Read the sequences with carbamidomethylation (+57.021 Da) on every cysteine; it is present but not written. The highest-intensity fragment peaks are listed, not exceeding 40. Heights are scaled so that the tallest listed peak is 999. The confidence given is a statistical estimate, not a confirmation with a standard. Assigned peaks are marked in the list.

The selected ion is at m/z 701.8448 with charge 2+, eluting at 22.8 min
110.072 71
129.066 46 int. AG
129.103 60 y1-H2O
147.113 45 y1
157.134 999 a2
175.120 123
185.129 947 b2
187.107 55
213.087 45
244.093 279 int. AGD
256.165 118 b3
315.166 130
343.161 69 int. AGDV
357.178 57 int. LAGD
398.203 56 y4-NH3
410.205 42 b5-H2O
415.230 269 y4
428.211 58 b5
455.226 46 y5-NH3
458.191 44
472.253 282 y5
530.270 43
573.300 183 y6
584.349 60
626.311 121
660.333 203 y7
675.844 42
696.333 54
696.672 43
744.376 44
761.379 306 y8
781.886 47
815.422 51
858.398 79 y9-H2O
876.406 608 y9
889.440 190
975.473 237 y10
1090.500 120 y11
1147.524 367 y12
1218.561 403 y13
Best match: ALAGDVDTSTGPGNK
Confidence in the match: 99%
Monoisotopic mass: 1401.6736 Da | Precursor error: +1.0 ppm | Intensity explained: 83% | Cleavages seen: 11 of 14 | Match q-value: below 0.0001 | From protein: Anti-sigma factor (Partial match) (rshA, Q0RD57) | Position in protein: 123-137 | Organism: Frankia alni | Residues the ladder does not order: A1-L2, P12-N14

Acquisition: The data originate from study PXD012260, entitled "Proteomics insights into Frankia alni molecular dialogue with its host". Source species: Frankia alni ACN14a. The sample: strain: ACN14a. Enzyme: trypsin. Instrument = Q Exactive.